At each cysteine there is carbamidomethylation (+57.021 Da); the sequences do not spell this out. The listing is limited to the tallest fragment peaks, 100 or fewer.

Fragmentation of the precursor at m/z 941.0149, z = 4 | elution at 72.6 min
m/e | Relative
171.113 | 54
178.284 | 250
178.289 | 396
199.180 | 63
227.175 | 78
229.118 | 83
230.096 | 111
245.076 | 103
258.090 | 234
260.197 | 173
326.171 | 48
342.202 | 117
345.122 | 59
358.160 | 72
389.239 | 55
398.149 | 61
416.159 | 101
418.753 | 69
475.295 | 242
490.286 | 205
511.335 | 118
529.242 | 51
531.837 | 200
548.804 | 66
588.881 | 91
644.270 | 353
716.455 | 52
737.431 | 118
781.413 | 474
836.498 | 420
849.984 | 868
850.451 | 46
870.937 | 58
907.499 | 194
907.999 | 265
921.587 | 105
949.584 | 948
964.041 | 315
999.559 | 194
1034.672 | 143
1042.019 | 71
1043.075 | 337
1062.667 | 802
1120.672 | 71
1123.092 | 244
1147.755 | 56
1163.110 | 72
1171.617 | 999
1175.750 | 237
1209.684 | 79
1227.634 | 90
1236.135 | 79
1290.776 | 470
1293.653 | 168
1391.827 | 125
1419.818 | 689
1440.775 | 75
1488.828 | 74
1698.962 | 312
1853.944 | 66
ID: GIAIRPEVLLLDEPCSALDPISTGRIEELITELK
How sure: confident
PTMs: only the fixed ones | Molecular formula: C166H282N42O54S | Calculated mass: 3760.0332 Da | Precursor error: -0.7 ppm | Cleavages seen: 20 of 33 | Source protein: Phosphate import ATP-binding protein PstB (pstB, P0AAH2) | Position in protein: 167-200 | Species: Escherichia coli | Precursor neutral mass: 3760.030 Da | Order not fixed by the main ion series: G1-I2, A3-R5, P6-E7, P20-I21, S22-E28, L33-K34
Peak identities: y21(2+) at 1171.617; b9 at 949.584; y15(2+) at 849.984; b10 at 1062.667; b13 at 1419.818; y21(3+) at 781.413; b12 at 1290.776; b8 at 836.498; int PCSALD at 644.270; y19(2+) at 1043.075; y17(2+) at 964.041; y15 at 1698.962; y16(2+) iso1 at 907.999; y20(2+) at 1123.092; b9(2+) at 475.295; b11 at 1175.750; int PC at 258.090; y4 at 490.286; b10(2+) at 531.837; y16(2+) at 907.499; y18(2+) at 999.559; y2 at 260.197; y23(2+) at 1293.653; a10 at 1034.672; a13 at 1391.827; b5 at 511.335; b7 at 737.431; int EVL at 342.202; int PC-CO at 230.096; a9 at 921.587; int DE at 245.076; int PCSA at 416.159; y22-NH3(2+) at 1227.634; int EV at 229.118; y22(2+) at 1236.135; int LL at 227.175; y13 at 1488.828; int LDE at 358.160; y21-NH3(2+) at 1163.110; b8(2+) at 418.753; int LL-CO at 199.180; int PCS at 345.122; a11 at 1147.755; y3 at 389.239; b2 at 171.113; y6 at 716.455; int PCSAL at 529.242; int PEV at 326.171

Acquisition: The origin of the sample is Escherichia coli. enzyme=trypsin. The spectra were recorded on Orbitrap Fusion Lumos.